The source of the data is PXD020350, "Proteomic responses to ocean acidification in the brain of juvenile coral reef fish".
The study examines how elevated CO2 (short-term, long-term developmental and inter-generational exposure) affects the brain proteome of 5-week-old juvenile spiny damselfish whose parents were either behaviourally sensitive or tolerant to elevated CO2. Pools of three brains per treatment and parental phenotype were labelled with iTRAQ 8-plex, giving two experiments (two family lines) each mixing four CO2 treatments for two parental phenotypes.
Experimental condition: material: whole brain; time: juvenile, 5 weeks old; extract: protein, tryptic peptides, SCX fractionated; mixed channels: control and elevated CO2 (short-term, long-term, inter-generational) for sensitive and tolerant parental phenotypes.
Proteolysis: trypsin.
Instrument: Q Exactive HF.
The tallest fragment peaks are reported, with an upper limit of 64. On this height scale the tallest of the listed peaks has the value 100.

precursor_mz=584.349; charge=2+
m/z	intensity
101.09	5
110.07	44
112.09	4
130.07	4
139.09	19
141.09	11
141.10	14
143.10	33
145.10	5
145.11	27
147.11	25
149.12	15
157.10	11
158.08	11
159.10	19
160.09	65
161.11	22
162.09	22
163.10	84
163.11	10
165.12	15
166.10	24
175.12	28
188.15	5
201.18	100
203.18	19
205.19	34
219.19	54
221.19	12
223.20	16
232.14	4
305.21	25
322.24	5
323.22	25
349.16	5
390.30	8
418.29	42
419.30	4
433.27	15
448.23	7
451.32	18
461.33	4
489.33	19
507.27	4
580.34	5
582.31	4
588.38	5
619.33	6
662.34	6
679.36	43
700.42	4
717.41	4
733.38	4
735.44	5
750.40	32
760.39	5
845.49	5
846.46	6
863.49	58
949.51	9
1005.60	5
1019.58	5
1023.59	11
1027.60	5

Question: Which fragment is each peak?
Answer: 175.12 y1, 232.14 y2, 582.31 y6, 679.36 y7, 750.40 y8, 418.29 b1, 489.33 b2, 700.42 b5, 662.34 y7-17, 733.38 y8-17, 390.30 a1, 461.33 a2, 349.16 internal PGGH, 448.23 internal PGGHV, 110.07 imm(H), 112.09 imm(R-17), 305.21 cleaved tag

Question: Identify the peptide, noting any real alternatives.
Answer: (+304.21)-LAPGGHVGR
How sure: firm, 99%
Competing matches: nothing close

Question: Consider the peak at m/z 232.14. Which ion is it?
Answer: What appears at m/z 232.14 is y2, namely the last 2 residues (GR), charge 1+.